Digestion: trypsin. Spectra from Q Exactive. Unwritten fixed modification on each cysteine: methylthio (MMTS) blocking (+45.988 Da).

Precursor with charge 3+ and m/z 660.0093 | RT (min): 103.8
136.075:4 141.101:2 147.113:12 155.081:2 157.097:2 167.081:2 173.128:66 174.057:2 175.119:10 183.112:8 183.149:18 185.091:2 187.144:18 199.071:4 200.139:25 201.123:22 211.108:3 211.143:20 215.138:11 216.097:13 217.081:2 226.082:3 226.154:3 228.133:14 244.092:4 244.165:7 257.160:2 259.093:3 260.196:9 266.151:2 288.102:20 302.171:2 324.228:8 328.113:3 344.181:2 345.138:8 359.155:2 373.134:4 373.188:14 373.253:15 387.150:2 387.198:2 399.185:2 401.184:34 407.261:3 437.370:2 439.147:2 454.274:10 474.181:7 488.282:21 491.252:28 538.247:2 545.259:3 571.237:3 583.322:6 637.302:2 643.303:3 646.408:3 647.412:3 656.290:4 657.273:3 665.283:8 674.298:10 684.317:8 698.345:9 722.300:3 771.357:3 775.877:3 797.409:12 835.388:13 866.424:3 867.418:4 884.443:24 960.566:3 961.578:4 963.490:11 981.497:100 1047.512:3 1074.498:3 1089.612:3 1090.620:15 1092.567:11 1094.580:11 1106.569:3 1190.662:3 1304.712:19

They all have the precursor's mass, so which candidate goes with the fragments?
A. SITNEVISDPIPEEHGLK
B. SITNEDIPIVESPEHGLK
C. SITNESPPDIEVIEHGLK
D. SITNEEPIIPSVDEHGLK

Final answer: D, SITNEEPIIPSVDEHGLK.

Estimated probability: 0.99
Annotated peaks:
ion	m/z
y9	981.497
a2	173.128
y9 2+	491.252
b8	884.443
b2	201.123
int(PI)	211.143
y12	1304.712
int(IT-CO)	187.144
int(PI-CO)	183.149
int(TN)	216.097
y1	147.113
y7	797.409
y9-H2O	963.490
int(IT)	215.138
b10	1094.580
b6	674.298
y4	454.274
y6	698.345
y2	260.196
int(PII)	324.228
int(PSVDEH)	665.283
int(TNE)	345.138
b2-H2O	183.112
int(TNEE)	474.181
y5	583.322
int(NE)	244.092
int(NEE)	373.134
b6-H2O	656.290
b8-NH3	867.418
b5	545.259
int(EE)	259.093
b6-NH3	657.273
b7	771.357
b8-H2O	866.424
int(NE-H2O)	226.082
y11-NH3	1190.662
int(PS-CO)	157.097
b4-NH3	399.185
b3	302.171
int(PS-H2O)	167.081
int(PS)	185.091